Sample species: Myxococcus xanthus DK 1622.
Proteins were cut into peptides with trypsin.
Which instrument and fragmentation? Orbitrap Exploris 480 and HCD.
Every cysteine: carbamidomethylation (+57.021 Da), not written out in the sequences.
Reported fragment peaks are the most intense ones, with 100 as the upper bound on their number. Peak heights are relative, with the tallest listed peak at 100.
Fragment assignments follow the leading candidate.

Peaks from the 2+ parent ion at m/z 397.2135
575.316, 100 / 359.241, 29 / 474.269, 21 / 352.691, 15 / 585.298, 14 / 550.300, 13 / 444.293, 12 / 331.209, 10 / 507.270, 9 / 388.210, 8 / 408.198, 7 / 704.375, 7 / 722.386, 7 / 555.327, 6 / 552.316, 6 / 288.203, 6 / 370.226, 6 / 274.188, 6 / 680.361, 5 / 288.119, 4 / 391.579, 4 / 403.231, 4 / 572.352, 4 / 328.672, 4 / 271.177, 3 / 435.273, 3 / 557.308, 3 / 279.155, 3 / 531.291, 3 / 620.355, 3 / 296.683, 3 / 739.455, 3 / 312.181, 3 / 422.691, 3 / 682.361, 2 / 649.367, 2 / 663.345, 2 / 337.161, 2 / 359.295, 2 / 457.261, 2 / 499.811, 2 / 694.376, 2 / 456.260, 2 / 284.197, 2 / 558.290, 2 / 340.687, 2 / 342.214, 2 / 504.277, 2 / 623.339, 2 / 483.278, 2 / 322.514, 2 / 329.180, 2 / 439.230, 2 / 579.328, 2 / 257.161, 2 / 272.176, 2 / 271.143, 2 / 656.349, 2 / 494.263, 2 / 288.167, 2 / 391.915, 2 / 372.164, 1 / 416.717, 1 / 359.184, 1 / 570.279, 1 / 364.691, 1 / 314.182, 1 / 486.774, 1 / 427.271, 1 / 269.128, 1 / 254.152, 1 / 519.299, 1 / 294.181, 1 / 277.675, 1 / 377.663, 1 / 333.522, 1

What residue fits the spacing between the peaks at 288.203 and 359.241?
Measured gap 71.038 versus residue mass 71.037: a match to alanine (A).

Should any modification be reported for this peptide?
None.

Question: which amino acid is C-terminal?
R, arginine.

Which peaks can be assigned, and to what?
ion	m/z
y5+	575.316
y3+	359.241
y4+	474.269
y6-H2O++	352.691
precursor-H2O++	388.210
y6-H2O+	704.375
y6+	722.386
y2+	288.203
TDA internal	288.119
y2-NH3+	271.177
y5-H2O+	557.308
y5-H2O++	279.155
y4-H2O+	456.260
y5-NH3+	558.290
y3-NH3+	342.214

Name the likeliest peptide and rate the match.
1. AFTDALR 0.99

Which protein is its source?
Glyoxalase (MXAN_2224, Q1DA78), residues 104 to 110.

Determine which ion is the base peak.
mz=575.316; ion=y5+; description=the last 5 residues (TDALR), charge 1+

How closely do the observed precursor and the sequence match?
The calculated value is m/z 397.2138, and the resulting error is -0.7 ppm.